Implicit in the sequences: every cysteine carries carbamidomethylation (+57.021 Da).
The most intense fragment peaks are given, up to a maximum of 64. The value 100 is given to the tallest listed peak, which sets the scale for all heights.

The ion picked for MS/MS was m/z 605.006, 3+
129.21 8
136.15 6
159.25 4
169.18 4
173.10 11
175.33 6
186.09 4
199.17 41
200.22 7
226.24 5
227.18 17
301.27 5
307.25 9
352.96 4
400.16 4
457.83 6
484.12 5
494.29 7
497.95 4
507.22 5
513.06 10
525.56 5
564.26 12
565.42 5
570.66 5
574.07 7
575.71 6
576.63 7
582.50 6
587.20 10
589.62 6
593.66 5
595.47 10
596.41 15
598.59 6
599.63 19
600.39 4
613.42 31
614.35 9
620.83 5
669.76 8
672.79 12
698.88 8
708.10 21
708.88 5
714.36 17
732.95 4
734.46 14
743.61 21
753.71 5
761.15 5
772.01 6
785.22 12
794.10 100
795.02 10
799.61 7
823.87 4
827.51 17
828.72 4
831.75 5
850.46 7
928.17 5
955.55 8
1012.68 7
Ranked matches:
* LLTAATDDGKLTPEIVR: very high, 99%
Chemical formula: C79H137N21O27; Calculated mass: 1811.9993 Da; Share of listed intensity explained: 55%
Assigned peaks:
199.17: a(2)+
227.18: b(2)+
307.25: y(5)++
564.26: y(10)++
596.41: y(5)-NH3+
613.42: y(5)+
614.35: y(5)+ isotope
672.79: y(12)++
708.10: y(13)++
714.36: y(6)+ or b(14)++
734.46: y(14)-H2O++
743.61: y(14)++
794.10: y(15)++
827.51: y(7)+
850.46: y(16)++
955.55: y(8)+
1012.68: y(9)+

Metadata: Sample species: Methylorubrum extorquens PA1. Conditions of this sample: strain: PA1; material: bacterial cells; setting: in planta (Arabidopsis thaliana phyllosphere). Digestion protease: trypsin. The fragmentation method was HCD, and the measurements were made on Orbitrap Fusion. MS2 resolution: low (0.5 m/z tolerance).